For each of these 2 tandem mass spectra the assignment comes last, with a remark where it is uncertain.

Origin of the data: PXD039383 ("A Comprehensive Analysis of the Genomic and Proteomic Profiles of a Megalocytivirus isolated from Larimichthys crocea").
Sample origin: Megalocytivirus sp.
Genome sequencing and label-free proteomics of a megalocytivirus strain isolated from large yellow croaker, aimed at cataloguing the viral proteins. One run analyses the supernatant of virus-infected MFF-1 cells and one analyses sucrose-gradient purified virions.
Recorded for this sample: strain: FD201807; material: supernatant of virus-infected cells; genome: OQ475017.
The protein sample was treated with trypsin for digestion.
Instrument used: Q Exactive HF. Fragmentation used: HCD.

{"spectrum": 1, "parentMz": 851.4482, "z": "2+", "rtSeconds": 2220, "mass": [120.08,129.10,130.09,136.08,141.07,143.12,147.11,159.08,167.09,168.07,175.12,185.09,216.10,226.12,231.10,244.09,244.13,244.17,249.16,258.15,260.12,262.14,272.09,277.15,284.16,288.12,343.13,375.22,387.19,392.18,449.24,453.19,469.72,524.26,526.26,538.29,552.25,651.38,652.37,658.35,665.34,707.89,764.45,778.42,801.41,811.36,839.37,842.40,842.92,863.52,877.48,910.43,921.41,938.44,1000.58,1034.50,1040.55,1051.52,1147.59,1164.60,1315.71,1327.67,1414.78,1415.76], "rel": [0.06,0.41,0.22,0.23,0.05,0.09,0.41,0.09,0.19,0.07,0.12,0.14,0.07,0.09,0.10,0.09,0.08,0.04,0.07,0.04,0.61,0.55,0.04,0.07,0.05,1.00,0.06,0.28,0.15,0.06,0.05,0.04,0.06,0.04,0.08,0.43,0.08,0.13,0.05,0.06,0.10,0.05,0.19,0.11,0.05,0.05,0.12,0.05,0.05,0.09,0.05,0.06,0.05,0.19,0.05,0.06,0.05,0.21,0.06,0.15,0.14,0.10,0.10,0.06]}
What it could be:
  [Carbamidomethyl]-TEVSNNHVLIYLDK - moderate
  TE[Carbamidomethyl]VSNNHVLIYLDK - very low
Too few site-determining ions to place the modification firmly.
Annotation (first sequence): 288.12 -> b2, 260.12 -> a2, 262.14 -> y2, 538.29 -> y4, 129.10 -> y1-H2O, 147.11 -> y1, 375.22 -> y3, 136.08 -> immonium Y, 130.09 -> y1-NH3, 1051.52 -> b9, 764.45 -> y6, 938.44 -> b8, 1164.60 -> b10, 387.19 -> b3, 1315.71 -> y11, 651.38 -> y5, 839.37 -> b7, 1414.78 -> y12, 1327.67 -> b11, 159.08 -> b1, 863.52 -> y7, 244.13 -> y2-H2O, 526.26 -> b9^2, 277.15 -> internal IY, 249.16 -> internal IY-CO, 1147.59 -> b10-NH3, 658.35 -> y11^2, 1034.50 -> b9-NH3, 392.18 -> internal YLD, 469.72 -> b8^2, 910.43 -> a8, 1000.58 -> y8, 707.89 -> y12^2, 921.41 -> b8-NH3, 453.19 -> internal SNNH

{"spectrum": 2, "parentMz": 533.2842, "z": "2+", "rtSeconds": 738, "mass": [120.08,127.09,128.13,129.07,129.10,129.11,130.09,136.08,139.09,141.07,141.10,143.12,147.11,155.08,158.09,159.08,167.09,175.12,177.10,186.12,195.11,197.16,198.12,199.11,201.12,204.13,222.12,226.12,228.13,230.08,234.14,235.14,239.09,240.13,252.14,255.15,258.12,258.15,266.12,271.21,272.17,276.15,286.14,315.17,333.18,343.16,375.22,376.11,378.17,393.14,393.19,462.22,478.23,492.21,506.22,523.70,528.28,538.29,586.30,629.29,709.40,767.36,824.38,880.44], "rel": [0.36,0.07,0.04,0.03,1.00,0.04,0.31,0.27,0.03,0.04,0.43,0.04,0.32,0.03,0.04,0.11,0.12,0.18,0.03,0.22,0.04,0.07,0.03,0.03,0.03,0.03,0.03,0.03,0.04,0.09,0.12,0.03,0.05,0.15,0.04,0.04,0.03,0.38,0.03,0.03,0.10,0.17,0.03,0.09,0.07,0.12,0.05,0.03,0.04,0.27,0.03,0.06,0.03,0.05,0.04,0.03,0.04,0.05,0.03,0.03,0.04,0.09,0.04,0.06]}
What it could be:
  [Carbamidomethyl]-KINDYVEK - moderate
  K[Carbamidomethyl]INDYVEK - very low
Too few site-determining ions to place the modification firmly.
Source protein: Alpha-1-antiproteinase (SERPINA1, P34955)
Annotation (first sequence): 129.10 -> y1-H2O, 258.15 -> y2-H2O, 147.11 -> y1, 130.09 -> y1-NH3, 393.14 -> internal NDY, 136.08 -> immonium Y, 186.12 -> b1, 276.15 -> y2, 343.16 -> internal IND, 767.36 -> y6, 880.44 -> y7, 538.29 -> y4, 492.21 -> internal NDYV, 375.22 -> y3, 528.28 -> b4, 378.17 -> internal DYV, 506.22 -> internal INDY, 271.21 -> a2